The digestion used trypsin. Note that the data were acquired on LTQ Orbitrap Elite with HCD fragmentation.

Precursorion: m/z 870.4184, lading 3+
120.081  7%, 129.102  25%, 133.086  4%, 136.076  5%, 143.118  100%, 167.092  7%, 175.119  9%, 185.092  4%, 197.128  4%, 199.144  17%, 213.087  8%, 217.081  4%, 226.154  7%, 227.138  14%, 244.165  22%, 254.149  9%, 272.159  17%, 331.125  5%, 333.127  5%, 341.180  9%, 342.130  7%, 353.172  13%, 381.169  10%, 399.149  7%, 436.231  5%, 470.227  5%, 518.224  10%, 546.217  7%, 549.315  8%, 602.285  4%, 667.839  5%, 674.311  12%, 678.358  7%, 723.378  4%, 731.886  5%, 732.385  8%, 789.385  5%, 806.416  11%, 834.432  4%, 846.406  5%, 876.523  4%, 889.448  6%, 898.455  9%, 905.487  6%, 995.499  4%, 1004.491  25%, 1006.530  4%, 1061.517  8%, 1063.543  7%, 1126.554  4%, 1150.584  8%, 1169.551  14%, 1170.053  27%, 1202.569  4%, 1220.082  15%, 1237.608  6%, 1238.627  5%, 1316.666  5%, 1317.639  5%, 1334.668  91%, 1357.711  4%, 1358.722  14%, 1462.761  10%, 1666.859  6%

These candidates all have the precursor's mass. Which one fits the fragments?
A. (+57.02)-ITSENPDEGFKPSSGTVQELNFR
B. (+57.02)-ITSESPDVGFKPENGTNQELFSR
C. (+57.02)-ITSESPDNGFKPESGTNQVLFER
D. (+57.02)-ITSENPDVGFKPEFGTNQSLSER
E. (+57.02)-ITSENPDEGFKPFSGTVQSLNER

Option A. Series b and y, matched ions: 22 for A, 5 for B, 9 for C, 8 for D and 14 for E.

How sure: fairly high
What each peak is: a1 143.118, y12 1334.668, y21²⁺ 13C 1170.053, y18²⁺ 1004.491, a2 244.165, b2 272.159, y22²⁺ 1220.082, y21²⁺ 1169.551, internal PDEGFK 674.311, y6 806.416, y13 1462.761, b2-H2O 254.149, y1 175.119, y16²⁺ 898.455, b3-H2O 341.180, internal PD 213.087, y13²⁺ 13C 732.385, y19²⁺ 1061.517, y4 549.315, y10 1150.584, y5 678.358, internal PDEG 399.149, internal KP 226.154, internal PDEGF 546.217, y9 1063.543, internal PDE 342.130, imm(F) 120.081, y11 1237.608, y15 1666.859, y7 905.487, y16-H2O²⁺ 889.448, y12-NH3 1317.639, y13²⁺ 731.886, internal SEN 331.125, y12-H2O 1316.666, y3 436.231, y6-NH3 789.385, y12²⁺ 667.839, b4-H2O 470.227, b5 602.285, y8 1006.530, internal SE 217.081, internal PS 185.092, y13-NH3²⁺ 723.378